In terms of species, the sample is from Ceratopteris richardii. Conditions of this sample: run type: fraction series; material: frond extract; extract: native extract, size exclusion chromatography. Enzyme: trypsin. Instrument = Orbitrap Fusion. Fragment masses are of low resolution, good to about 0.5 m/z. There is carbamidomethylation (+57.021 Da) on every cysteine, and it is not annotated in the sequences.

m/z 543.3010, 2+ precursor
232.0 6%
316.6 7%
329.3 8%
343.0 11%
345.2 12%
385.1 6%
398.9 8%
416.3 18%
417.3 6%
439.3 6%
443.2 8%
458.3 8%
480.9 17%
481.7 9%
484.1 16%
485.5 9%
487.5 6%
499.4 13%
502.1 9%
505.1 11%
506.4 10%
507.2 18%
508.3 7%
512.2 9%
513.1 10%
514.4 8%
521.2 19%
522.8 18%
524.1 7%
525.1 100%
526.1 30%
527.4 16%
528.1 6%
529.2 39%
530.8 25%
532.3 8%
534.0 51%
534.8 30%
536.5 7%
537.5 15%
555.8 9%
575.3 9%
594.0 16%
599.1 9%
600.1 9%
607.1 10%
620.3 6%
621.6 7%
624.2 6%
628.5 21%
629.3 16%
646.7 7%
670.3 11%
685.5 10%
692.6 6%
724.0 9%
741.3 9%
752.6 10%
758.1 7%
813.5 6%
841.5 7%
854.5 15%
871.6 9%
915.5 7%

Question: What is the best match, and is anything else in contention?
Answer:
1. DVNEVLALGR 99%

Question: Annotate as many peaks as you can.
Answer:
m/z 329.3: b3
m/z 345.2: y3
m/z 416.3: y4
m/z 417.3: y4 iso1
m/z 458.3: b4
m/z 534.0: parent-18^2
m/z 628.5: y6
m/z 670.3: b6
m/z 741.3: b7
m/z 854.5: b8
m/z 871.6: y8